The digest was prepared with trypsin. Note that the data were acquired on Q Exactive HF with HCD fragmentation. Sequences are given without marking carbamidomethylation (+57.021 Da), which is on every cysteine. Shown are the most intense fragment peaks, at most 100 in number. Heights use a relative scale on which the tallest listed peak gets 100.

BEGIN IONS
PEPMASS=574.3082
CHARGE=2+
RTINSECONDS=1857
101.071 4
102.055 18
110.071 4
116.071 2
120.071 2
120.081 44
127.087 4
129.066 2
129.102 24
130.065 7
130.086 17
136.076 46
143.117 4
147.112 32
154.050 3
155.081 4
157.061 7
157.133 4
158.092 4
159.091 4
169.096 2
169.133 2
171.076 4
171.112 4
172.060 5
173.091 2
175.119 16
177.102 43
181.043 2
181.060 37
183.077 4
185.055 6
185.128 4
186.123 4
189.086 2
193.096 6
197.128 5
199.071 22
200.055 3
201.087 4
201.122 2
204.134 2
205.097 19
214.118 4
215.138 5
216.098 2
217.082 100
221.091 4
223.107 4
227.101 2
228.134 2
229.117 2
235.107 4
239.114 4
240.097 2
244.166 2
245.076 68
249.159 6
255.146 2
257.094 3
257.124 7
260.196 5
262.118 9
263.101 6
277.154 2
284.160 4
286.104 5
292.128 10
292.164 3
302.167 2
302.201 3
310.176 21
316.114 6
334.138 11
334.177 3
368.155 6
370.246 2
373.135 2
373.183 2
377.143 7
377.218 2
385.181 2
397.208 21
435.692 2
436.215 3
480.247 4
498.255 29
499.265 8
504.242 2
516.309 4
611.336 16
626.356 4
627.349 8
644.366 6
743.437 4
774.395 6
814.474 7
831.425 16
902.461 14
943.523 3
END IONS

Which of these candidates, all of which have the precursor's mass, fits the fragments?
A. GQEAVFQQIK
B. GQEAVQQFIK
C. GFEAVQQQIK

GFEAVQQQIK (C). Matched fragment ions of the b and y series: 3 for A, 2 for B and 10 for C.

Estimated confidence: 99%
Peak assignments:
mz,ion
147.112,y1
260.196,y2
516.309,y4
644.366,y5
743.437,y6
814.474,y7
943.523,y8
205.097,b2
334.138,b3
504.242,b5
129.102,y1-H2O
130.086,y1-NH3
627.349,y5-NH3
177.102,a2
385.181,internal QQQ
101.071,imm. Q
102.055,imm. E
120.081,imm. F
Likely co-fragmented peptide: DEAGYITSYK [z=2] - b2 245.076, y2 310.176, b3 316.114, b4 373.135, y3 397.208, y4 498.255, y5 611.336, y6 774.395, y7 831.425, y8 902.461